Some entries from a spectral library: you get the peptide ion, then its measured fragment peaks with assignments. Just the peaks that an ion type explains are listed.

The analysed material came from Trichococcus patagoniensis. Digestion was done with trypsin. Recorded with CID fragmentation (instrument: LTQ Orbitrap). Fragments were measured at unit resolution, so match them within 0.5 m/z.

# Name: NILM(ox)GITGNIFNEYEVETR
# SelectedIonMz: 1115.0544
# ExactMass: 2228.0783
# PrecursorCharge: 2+
	405.30 = 20 y3
	504.37 = 16 y4
	633.37 = 15 y5
	658.14 = 31 b6
	796.39 = 18 y6
	925.21 = 9 y7
	930.25 = 11 b9
	992.59 = 15 y17-H2O++
	1001.50 = 68 y17++
	1025.41 = 11 b10-H2O
	1026.33 = 8 b10-H2O M+1
	1039.61 = 30 y8
	1186.47 = 54 y9
	1187.43 = 9 y9 M+1
	1190.38 = 26 b11
	1191.43 = 8 b11 M+1
	1304.59 = 18 b12
	1413.68 = 9 y11
	1433.49 = 26 b13
	1434.29 = 6 b13 M+1
	1470.42 = 42 y12
	1471.43 = 12 y12 M+1
	1571.53 = 100 y13
	1707.88 = 7 b15-H2O
	1725.77 = 31 b15
	1741.80 = 26 y15
	1742.82 = 7 y15 M+1
	1806.81 = 10 b16-H2O
	1824.69 = 32 b16
	1825.55 = 18 b16 M+1
	1953.65 = 7 b17
Probability correct: 0.99